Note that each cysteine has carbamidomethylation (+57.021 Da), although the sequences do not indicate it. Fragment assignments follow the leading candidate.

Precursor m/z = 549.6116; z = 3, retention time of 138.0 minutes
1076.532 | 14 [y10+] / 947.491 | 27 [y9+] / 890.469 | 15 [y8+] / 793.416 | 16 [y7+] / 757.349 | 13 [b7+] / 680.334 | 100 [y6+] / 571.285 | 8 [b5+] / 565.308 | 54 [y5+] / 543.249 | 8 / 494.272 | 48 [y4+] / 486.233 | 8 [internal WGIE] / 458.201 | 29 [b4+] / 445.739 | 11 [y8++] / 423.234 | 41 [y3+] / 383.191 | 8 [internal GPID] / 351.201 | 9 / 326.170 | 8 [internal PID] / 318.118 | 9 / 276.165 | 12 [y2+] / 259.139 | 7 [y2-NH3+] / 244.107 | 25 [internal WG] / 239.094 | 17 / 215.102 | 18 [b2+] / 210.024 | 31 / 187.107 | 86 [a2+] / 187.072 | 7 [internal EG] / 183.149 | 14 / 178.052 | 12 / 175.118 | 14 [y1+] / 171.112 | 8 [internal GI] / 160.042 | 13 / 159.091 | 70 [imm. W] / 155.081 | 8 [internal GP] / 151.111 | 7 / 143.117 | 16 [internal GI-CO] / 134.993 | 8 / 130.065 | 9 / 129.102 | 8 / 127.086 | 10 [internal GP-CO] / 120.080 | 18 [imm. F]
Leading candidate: DVWGIEGPIDAAFTR (99%)
PTMs: none | Molecular formula: C75H111N19O23 | Matched intensity: 83% | Cleavages seen: 12 of 14 | Observed mass: 1645.813 Da

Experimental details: The study covers Homo sapiens and Mus musculus. Enzymatic digestion was performed using trypsin. Instrument of acquisition: Q Exactive.